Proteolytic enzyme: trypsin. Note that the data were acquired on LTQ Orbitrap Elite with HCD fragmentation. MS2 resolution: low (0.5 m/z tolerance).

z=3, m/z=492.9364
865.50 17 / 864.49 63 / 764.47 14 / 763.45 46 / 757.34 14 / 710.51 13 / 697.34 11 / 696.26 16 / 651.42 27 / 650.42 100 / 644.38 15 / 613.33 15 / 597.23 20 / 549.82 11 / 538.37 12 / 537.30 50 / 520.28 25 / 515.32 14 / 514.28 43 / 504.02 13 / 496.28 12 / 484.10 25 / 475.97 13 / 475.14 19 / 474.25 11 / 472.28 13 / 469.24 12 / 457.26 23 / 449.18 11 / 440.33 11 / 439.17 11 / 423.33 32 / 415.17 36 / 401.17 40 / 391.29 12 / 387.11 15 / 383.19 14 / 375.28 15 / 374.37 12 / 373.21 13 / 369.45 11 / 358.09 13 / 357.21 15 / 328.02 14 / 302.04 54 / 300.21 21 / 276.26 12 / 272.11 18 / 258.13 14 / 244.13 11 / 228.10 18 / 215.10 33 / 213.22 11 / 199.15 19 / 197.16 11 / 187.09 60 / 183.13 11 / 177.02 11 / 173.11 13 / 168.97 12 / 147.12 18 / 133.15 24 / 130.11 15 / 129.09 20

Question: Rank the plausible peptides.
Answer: VDGEIVTLLNFEK
How sure: 0.99

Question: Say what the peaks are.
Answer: y1-H2O (129.09) | y1 (147.12) | a2 (187.09) | b2 (215.10) | a3 (244.13) | y2-H2O (258.13) | b3 (272.11) | y2 (276.26) | a4 or y6-H2O^2+ (373.21) | b4-H2O (383.19) | b4 (401.17) | y3 (423.33) | b5-H2O (496.28) | b5 (514.28) | b5 isotope (515.32) | y4-NH3 (520.28) | y4 (537.30) | y4 isotope (538.37) | b6 (613.33) | y5 (650.42) | y5 isotope (651.42) | y6 (763.45) | y6 isotope (764.47) | y7 (864.49) | y7 isotope (865.50)

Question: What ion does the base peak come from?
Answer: m/z 650.42 is y5: the last 5 residues (LNFEK), charge 1+.

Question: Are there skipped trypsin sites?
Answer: Missed cleavages: none.